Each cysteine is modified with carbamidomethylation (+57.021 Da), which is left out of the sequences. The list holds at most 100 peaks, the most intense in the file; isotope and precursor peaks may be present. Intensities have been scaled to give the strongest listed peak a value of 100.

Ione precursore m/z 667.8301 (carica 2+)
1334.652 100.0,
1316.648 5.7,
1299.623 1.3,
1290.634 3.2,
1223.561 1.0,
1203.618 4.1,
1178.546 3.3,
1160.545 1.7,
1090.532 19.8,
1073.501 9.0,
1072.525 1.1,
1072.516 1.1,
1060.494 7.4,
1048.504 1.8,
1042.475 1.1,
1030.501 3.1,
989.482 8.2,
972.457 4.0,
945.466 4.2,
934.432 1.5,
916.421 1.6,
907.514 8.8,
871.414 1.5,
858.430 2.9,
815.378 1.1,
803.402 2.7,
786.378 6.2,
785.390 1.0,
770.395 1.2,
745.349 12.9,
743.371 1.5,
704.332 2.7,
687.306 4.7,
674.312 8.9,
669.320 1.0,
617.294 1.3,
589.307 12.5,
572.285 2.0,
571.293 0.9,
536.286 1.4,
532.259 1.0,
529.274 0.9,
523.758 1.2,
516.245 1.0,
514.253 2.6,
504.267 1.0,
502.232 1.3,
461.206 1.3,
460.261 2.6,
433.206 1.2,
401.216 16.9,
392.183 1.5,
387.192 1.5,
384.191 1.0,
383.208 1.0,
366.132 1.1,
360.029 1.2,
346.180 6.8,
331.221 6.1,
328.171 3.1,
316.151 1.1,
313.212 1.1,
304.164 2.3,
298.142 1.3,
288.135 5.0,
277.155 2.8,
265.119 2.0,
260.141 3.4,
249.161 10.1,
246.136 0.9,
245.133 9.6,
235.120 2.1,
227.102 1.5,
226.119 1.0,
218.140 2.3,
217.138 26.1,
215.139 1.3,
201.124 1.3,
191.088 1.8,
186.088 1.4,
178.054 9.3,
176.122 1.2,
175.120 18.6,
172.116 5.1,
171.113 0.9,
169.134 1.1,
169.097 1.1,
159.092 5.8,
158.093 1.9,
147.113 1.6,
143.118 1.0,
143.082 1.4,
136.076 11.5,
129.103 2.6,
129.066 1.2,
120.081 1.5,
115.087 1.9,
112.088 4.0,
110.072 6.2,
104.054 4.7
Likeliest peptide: MITWVDEERR (prob. 99%)
Chemical formula: C57H91N17O18S; Calculated monoisotopic mass: 1333.6449 Da; Error: +0.6 ppm; Cleavages seen: 9 of 9; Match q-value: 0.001; Source protein: DNA-directed RNA polymerase subunit beta' (rpoC, A0ABY3Z3N9); Observed mass: 1333.646 Da
Annotation: y1 = 175.120; y2 = 331.221; y3 = 460.261; y4 = 589.307; y5 = 704.332; y6 = 803.402; y7 = 989.482; y8 = 1090.532; y9 = 1203.618; b2 = 245.133; b3 = 346.180; b4 = 532.259; b9 = 1160.545; y1-NH3 = 158.093; y2-H2O = 313.212; y4-H2O = 571.293; y4-NH3 = 572.285; y5-NH3 = 687.306; y6-H2O = 785.390; y6-NH3 = 786.378; y7-NH3 = 972.457; y8-H2O = 1072.516; y8-NH3 = 1073.501; b3-H2O = 328.171; b4-H2O = 514.253; a2 = 217.138; a4 = 504.267; precursor = 1334.652; internal TWVD = 502.232; M immonium = 104.054; R-NH3 immonium = 112.088; W immonium = 159.092; y1+i = 176.122; a2+i = 218.140; b2+i = 246.136

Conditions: The sample was taken from Streptomyces rimosus subsp. rimosus. Sample details: material: cells. The protease here was trypsin. Run on Q Exactive HF. Where isotope peaks gave a fragment's charge, it was converted to its singly charged m/z.